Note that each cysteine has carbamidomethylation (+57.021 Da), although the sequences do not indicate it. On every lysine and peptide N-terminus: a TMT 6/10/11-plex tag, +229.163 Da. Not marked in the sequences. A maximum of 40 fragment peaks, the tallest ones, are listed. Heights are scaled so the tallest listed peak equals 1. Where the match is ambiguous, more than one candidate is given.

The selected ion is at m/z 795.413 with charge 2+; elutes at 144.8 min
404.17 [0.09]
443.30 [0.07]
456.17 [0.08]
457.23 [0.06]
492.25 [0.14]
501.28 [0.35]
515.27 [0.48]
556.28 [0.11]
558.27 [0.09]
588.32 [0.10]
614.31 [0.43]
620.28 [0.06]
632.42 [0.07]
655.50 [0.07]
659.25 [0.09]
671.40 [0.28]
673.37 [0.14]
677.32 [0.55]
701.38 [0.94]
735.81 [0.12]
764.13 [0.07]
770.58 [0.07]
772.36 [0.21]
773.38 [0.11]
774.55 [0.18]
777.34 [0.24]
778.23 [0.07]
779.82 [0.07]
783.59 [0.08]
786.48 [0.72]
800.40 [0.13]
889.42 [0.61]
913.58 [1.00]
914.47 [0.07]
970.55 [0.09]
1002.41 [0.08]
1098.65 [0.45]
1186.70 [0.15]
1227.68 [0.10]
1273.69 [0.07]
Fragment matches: 404.17 (b2), 492.25 (y4), 501.28 (b3), 588.32 (b4), 620.28 (y5), 659.25 (y6-H2O), 673.37 (a5), 677.32 (y6), 701.38 (b5), 772.36 (y7-H2O), 773.38 (y7-H2O+i), 786.48 (precursor-H2O^2), 800.40 (b6), 889.42 (y8), 913.58 (b7), 914.47 (b7+i), 970.55 (b8), 1002.41 (y9), 1098.65 (b9), 1186.70 (y11), 1227.68 (b10), 1273.69 (y12)
Leading candidate: SSPSIVLGQEQDT - very strong, 99%
PTMs: only the fixed ones
Monoisotopic mass: 1588.8147 Da
Backbone bonds with an ion: 10 of 12
Specificity: one end was not made by the enzyme

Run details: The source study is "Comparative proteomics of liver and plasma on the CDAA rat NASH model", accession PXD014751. Species: Rattus norvegicus. Sample details: strain: Han Wistar (RjHan:WI); time: 12 weeks on diet; diet: CDAA and CSAA animals mixed in one TMT plex. The peptides come from proteins digested with trypsin. Fragmentation was carried out by CID, with Orbitrap Fusion Lumos as the instrument. Fragment m/z values are accurate only to about 0.5.